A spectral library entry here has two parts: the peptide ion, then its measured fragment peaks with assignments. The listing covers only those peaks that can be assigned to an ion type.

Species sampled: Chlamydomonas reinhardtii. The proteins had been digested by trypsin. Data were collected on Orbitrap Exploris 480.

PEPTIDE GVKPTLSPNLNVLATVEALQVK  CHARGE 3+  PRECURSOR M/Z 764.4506
"173.129","0.190" [internal-LS-CO]
"201.124","0.194" [internal-LS]
"212.103","0.338" [internal-PN]
"228.134","0.164" [internal-NL]
"356.230","0.145" [y3-H2O]
"357.213","0.149" [y3-NH3]
"374.240","0.242" [y3]
"439.229","0.193" [internal-PNLN]
"487.324","0.263" [y4]
"496.277","0.132" [internal-PTLSP]
"504.300","0.126" [b10(2+)]
"527.319","0.265" [y10-H2O(2+)]
"558.362","0.371" [y5]
"561.320","0.146" [b11(2+)]
"596.378","0.187" [b6]
"610.855","0.213" [b12(2+)]
"665.399","0.132" [b7-H2O]
"683.410","0.391" [b7]
"687.404","0.675" [y6]
"786.473","0.383" [y7]
"887.521","0.812" [y8]
"958.559","1.000" [y9]
"1071.643","0.900" [y10]
"1121.635","0.348" [b11]
"1220.703","0.177" [b12]
ID confidence: 0.99

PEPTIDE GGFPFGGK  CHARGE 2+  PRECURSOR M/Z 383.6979
"120.081","1.000" [Imm-F]
"129.103","0.045" [y1-H2O]
"130.087","0.023" [y1-NH3]
"147.113","0.035" [y1]
"186.124","0.012" [y2-H2O]
"204.135","0.030" [y2]
"217.134","0.085" [internal-FP-CO]
"245.129","0.040" [internal-FP]
"253.143","0.159" [y5(2+)]
"261.156","0.183" [y3]
"262.119","0.019" [b3]
"302.150","0.039" [internal-GFP]
"326.677","0.036" [y6(2+)]
"359.172","0.035" [b4]
"408.225","0.172" [y4]
"505.278","0.629" [y5]
"652.346","0.041" [y6]
ID confidence: 0.99

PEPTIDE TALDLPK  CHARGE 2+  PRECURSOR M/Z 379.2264
"129.103","0.152" [y1-H2O]
"145.098","1.000" [a2]
"147.113","0.121" [y1]
"173.093","0.367" [b2]
"226.155","0.123" [y2-H2O]
"244.166","0.799" [y2]
"357.250","0.217" [y3]
"472.277","0.165" [y4]
"585.362","0.615" [y5]
"656.398","0.294" [y6]
ID confidence: 0.99

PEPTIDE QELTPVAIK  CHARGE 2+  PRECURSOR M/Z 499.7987
"197.129","0.165" [internal-PV]
"215.140","0.198" [internal-LT]
"230.114","0.186" [a2]
"240.099","0.166" [b2-H2O]
"258.110","0.143" [b2]
"260.197","0.225" [y2]
"264.183","0.141" [y5(2+)]
"268.167","0.382" [internal-PVA]
"331.234","0.260" [y3]
"354.167","0.149" [b3-NH3]
"381.252","0.136" [internal-PVAI]
"454.232","0.145" [b4-H2O]
"455.213","0.290" [b4-NH3]
"490.794","0.780" [precursor-H2O(2+)]
"527.356","1.000" [y5]
"628.404","0.329" [y6]
"650.352","0.200" [b6-H2O]
"721.389","0.373" [b7-H2O]
"741.488","0.350" [y7]
ID confidence: 0.99